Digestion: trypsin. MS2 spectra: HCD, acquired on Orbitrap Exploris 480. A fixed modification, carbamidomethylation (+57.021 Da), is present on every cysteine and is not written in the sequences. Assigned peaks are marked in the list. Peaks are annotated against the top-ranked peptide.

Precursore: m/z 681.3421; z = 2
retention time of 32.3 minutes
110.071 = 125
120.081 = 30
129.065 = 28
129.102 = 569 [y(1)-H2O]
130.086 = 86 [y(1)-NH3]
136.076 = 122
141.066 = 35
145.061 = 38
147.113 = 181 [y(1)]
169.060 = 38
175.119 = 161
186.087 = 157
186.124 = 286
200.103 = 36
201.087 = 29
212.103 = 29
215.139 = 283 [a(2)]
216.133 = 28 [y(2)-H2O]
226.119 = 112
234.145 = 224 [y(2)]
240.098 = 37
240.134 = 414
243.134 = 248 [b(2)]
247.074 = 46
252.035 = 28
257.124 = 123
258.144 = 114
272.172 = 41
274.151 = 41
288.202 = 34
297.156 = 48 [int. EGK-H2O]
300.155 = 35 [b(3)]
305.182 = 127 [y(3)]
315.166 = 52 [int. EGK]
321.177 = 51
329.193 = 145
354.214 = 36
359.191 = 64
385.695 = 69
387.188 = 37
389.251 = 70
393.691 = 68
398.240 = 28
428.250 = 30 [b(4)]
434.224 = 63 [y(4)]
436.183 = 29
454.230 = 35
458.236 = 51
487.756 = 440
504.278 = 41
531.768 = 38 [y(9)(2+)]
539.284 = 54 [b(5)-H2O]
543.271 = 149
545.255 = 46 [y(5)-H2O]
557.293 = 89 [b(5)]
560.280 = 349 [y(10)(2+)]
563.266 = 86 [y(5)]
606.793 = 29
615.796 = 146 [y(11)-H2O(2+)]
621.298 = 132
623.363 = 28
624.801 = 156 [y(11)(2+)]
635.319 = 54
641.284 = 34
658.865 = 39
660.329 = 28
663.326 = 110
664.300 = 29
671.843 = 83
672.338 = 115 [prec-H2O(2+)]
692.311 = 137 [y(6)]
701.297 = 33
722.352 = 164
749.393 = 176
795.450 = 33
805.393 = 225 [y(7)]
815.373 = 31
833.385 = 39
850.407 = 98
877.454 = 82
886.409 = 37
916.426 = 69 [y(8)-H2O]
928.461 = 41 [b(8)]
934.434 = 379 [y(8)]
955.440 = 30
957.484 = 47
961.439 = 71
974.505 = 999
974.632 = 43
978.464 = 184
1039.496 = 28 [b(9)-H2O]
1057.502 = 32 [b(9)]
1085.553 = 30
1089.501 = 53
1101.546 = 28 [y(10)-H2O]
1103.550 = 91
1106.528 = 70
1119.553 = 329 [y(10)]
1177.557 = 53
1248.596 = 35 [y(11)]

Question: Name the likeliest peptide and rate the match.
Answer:
* LEGKELEEEASK 0.99
Probably co-isolated: ANAQQQSMDTIR, 2+, precursor 681.82. Ions: 175.119 [y(1)] | 186.087 [b(2)] | 257.124 [b(3)] | 288.202 [y(2)] | 389.251 [y(3)] | 504.278 [y(4)] | 635.319 [y(5)] | 722.352 [y(6)] | 850.407 [y(7)] | 978.464 [y(8)] | 1106.528 [y(9)] | 1177.557 [y(10)]